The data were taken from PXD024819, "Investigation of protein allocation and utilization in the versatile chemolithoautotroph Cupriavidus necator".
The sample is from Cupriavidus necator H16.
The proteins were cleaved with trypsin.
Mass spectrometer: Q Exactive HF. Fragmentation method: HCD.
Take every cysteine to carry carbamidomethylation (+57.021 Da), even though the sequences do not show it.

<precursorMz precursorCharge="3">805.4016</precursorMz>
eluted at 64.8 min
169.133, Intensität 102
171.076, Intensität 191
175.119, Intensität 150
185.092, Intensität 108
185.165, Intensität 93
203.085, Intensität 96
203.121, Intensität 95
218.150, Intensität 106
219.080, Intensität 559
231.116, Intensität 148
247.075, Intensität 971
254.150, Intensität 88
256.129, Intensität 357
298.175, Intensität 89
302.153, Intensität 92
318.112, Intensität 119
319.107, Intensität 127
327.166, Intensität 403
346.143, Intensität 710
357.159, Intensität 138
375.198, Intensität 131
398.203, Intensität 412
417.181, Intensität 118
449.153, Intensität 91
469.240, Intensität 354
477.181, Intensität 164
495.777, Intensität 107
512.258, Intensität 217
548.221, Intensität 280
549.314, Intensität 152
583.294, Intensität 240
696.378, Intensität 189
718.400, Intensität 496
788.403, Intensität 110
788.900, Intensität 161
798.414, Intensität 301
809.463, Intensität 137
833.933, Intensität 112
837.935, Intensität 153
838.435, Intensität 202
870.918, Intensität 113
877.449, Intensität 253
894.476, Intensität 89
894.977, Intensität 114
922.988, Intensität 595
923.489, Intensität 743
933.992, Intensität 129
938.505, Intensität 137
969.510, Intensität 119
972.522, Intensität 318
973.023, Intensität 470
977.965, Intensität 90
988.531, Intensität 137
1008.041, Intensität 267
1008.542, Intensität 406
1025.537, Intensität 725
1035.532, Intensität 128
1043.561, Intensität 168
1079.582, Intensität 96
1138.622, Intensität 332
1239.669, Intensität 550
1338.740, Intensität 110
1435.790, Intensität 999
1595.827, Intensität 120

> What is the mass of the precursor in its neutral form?
Neutral mass = 3 × (m/z − 1.00728) = 2413.183 Da.

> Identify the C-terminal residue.
Residue: arginine (R).

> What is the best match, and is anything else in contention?
DMVMAISACPVTISEILAHAER
Confidence: high, 99%

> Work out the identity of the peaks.
ion	m/z
y13	1435.790
b2	247.075
y9	1025.537
b3	346.143
a2	219.080
y11	1239.669
y13++	718.400
y10	1138.622
y14++	798.414
b5	548.221
y16++	877.449
y5	583.294
y4	512.258
y6	696.378
b4	477.181
y1	175.119
int MV	231.116
int CPV	357.159
y8	938.505
y7	809.463
y3	375.198
y17++	933.992
int SAC	319.107
y14	1595.827
y18++	969.510
y15++	833.933
y12	1338.740
int MA	203.085
int MV-CO	203.121
int VMA	302.153
int PVT	298.175

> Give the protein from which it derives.
RNA polymerase sigma factor RpoD (rpoD, A0AAE5ZF55), residues 359 to 380; number of other genes with the same peptide: 1.

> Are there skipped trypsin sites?
There are none.